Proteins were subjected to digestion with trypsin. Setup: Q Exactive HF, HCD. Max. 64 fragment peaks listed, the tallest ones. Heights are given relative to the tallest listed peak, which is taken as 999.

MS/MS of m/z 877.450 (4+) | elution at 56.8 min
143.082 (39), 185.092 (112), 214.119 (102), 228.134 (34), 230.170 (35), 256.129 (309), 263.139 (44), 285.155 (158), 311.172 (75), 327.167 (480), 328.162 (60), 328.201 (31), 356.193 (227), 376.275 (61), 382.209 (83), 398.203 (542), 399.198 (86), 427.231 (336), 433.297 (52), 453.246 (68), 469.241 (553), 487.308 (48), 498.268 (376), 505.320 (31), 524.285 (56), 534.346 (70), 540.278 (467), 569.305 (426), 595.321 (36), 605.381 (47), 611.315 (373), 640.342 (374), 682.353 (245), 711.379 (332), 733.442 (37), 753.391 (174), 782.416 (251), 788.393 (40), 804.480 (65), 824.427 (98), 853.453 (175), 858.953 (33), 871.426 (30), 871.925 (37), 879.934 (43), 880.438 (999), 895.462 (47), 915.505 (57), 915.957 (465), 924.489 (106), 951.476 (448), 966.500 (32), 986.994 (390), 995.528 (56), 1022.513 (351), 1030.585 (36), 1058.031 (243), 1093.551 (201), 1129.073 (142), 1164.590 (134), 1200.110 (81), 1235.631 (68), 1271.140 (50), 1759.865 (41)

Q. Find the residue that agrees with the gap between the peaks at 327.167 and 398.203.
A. The spacing comes out at 71.036. That corresponds to alanine (A), residue mass 71.037.

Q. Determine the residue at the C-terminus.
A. K, that is, lysine.

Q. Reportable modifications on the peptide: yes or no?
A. Yes, it bears acetylation on the N-terminus and a TMT 6/10/11-plex tag on K39.

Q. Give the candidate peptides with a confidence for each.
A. (ac)-AAAAAAAAAAAAAAAAAAAAAAAAPSGGGGGEEERLEEK(tmt)
Reliability: 99%
Alternative assignments: none

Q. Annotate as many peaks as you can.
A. {"376.275": "y1", "505.320": "y2", "788.393": "y13(2+)", "1759.865": "y15", "880.438": "y15(2+)", "915.957": "y16(2+)", "951.476": "y17(2+)", "986.994": "y18(2+)", "1022.513": "y19(2+)", "1058.031": "y20(2+)", "1093.551": "y21(2+)", "1129.073": "y22(2+)", "1164.590": "y23(2+)", "1200.110": "y24(2+)", "1235.631": "y25(2+)", "1271.140": "y26(2+)", "185.092": "b2", "256.129": "b3", "327.167": "b4", "398.203": "b5", "469.241": "b6", "540.278": "b7", "611.315": "b8", "682.353": "b9", "753.391": "b10", "824.427": "b11", "895.462": "b12", "966.500": "b13", "487.308": "y2-H2O", "871.925": "y15-NH3(2+)", "228.134": "a3", "143.082": "internal AA", "214.119": "internal AAA", "285.155": "internal AAAA", "311.172": "internal AAAP", "230.170": "cleaved tag"}

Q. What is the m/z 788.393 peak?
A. m/z 788.393, ion y13(2+), the last 13 residues (GGGGGEEERLEEK), charge 2+.